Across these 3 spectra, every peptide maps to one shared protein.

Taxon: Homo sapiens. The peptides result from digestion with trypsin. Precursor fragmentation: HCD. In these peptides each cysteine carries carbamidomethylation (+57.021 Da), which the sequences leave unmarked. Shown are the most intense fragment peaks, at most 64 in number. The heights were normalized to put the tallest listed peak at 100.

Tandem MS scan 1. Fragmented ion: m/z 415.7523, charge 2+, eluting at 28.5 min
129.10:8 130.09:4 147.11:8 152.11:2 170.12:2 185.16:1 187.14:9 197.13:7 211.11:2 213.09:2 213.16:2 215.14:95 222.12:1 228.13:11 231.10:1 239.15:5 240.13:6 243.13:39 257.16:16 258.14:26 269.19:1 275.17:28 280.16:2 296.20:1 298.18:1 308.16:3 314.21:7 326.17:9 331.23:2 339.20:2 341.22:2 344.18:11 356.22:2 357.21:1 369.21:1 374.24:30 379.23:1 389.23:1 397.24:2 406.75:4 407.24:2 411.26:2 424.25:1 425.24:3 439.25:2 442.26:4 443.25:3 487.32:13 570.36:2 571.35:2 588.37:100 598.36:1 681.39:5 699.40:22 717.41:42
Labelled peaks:
y1-18: 129.10
y1-17: 130.09
y1: 147.11
internal LV-28: 185.16
internal ET-18: 213.09
internal LV: 213.16
a2: 215.14
internal VQ: 228.13
internal ET: 231.10
b2: 243.13
y2-18: 257.16
y2-17: 258.14
y2: 275.17
internal TLV-18: 296.20
internal TLV: 314.21
b3-18: 326.17
internal LVQ: 341.22
b3: 344.18
y3-17: 357.21
y3: 374.24
precursor-18^2+: 406.75
precursor-17^2+: 407.24
b4-18: 439.25
internal TLVQ: 442.26
internal ETLV: 443.25
y4: 487.32
y5-18: 570.36
y5: 588.37
y6-18: 699.40
y6: 717.41
Putative peptide: LETLVQK [99%]

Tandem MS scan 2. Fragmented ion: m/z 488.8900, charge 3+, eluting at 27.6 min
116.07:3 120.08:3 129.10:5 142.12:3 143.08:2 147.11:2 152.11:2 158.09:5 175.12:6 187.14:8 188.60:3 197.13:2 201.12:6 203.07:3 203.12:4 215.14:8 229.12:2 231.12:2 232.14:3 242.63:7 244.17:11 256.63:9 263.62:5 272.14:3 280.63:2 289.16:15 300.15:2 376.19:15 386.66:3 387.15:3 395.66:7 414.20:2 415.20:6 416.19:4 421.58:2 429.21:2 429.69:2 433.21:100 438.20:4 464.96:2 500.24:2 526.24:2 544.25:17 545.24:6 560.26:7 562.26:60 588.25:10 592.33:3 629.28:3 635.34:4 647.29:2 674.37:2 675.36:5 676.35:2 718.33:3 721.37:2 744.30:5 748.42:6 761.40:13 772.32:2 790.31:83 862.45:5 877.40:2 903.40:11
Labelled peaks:
y1-17: 158.09
y1: 175.12
y4^2+: 188.60
internal DL-28: 201.12
internal SD: 203.07
internal DL: 229.12
y2: 232.14
y3-17: 272.14
y3: 289.16
y4: 376.19
b8-18^2+: 386.66
b8-17^2+: 387.15
b8^2+: 395.66
y5-18: 415.20
y5-17: 416.19
y5: 433.21
y6-18: 544.25
a6: 560.26
y6: 562.26
b6: 588.25
b8: 790.31
y9: 877.40
b9: 903.40
Putative peptide: [Acetyl]-GRGSGMSDLEGSGGR [99%]

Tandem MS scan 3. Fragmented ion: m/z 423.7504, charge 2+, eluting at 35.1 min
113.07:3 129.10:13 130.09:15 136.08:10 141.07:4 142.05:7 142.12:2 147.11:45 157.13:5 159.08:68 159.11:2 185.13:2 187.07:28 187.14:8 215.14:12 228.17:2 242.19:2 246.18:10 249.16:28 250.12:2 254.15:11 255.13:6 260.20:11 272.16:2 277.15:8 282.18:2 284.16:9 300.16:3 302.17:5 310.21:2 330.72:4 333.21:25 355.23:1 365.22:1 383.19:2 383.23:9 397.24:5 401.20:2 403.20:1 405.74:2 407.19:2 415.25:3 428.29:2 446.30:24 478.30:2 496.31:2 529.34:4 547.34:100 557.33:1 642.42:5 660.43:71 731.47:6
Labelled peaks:
y1-18: 129.10
y1-17: 130.09
y1: 147.11
internal AI-28: 157.13
a2: 159.08
internal AI: 185.13
b2: 187.07
y4-17^2+: 215.14
y2-18: 228.17
y2: 246.18
a3: 272.16
internal TLS-18: 284.16
b3: 300.16
internal TLS: 302.17
y6^2+: 330.72
y3: 333.21
b4-18: 383.19
b4: 401.20
internal ITLS: 415.25
y4-18: 428.29
y4: 446.30
y5-18: 529.34
y5: 547.34
y6-18: 642.42
y6: 660.43
y7: 731.47
Putative peptide: N[Deamidated]AITLSVK [99%]

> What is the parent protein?
Proline-rich protein 5 (PRR5, P85299).

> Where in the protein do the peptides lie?
NAITLSVK (154-161), LETLVQK (200-206), GRGSGMSDLEGSGGR (370-384).

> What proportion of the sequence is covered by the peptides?
Sequence coverage is 8% (30 of 388 residues).